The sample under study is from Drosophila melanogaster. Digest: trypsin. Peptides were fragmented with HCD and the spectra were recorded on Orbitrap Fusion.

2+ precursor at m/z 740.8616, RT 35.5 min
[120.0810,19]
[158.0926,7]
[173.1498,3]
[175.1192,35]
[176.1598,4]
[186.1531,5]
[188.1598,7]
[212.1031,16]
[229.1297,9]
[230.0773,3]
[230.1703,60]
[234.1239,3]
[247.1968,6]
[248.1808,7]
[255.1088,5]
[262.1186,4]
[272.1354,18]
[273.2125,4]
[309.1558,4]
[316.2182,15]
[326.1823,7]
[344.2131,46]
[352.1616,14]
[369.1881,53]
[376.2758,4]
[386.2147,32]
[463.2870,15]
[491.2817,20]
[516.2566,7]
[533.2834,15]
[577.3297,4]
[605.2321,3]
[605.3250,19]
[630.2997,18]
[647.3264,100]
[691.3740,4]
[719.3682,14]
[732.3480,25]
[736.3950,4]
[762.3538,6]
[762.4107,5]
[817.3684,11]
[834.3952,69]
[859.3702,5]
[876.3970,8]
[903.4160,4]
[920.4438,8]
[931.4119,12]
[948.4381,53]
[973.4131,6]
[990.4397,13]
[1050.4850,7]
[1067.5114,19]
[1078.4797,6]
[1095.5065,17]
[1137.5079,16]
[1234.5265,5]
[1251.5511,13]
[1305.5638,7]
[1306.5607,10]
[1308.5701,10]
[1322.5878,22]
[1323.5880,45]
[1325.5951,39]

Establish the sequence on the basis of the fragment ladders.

Given a precursor m/z of 740.8616 and a charge of 2+, the neutral mass equals 1479.709 Da.

The y ladder begins at 19.018 (water plus a proton) and is read from the C-terminus:
y1 175.1192: +156.1014 = R
y3 386.2147: +211.0955 = possibly N + P
y4 533.2834: +147.0687 = F
y5 647.3264: +114.0430 = N
y6 762.3538: +115.0274 = D
y7 876.3970: +114.0432 = N
y8 990.4397: +114.0427 = N
y9 1137.5079: +147.0682 = F
Gap from the last y ion to MH+: 343.21 = N with the terminal +229.16

With a proton (1.007) as the starting point, the b ladder from the N-terminus reads:
b1 344.2131: +343.2058 = N with the terminal +229.16
b2 491.2817: +147.0686 = F
b3 605.3250: +114.0433 = N
b4 719.3682: +114.0432 = N
b5 834.3952: +115.0270 = D
b6 948.4381: +114.0429 = N
b7 1095.5065: +147.0684 = F
What is left from the last b ion to MH+ less water: 367.20 = a gap of unknown composition

Reading, N- to C-terminus: [+229.1629]-NFNNDNF<gap 211.0955>R (unresolved stretches are given as masses).

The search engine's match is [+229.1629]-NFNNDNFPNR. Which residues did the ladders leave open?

211.0955: PN, 211.096 by calculation
Total: 1479.706 Da calculated, 1479.709 Da from the precursor.

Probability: 99%
Explained peaks:
- F immonium, 120.0810
- y1-NH3, 158.0926
- y1, 175.1192
- internal PN, 212.1031
- internal ND, 230.0773
- tag ion, 230.1703
- internal FN-CO, 234.1239
- internal FN, 262.1186
- y2-NH3, 272.1354
- a1, 316.2182
- b1, 344.2131
- y3-NH3, 369.1881
- y3, 386.2147
- a2, 463.2870
- b2, 491.2817
- y4-NH3, 516.2566
- y4, 533.2834
- a3, 577.3297
- b3, 605.3250
- y5-NH3, 630.2997
- y5, 647.3264
- a4, 691.3740
- b4, 719.3682
- precursor-NH3^2+, 732.3480
- y6, 762.3538
- b5-NH3, 817.3684
- b5, 834.3952
- y7-NH3, 859.3702
- y7, 876.3970
- a6, 920.4438
- b6-NH3, 931.4119
- b6, 948.4381
- y8-NH3, 973.4131
- y8, 990.4397
- a7, 1067.5114
- b7-NH3, 1078.4797
- b7, 1095.5065
- y9, 1137.5079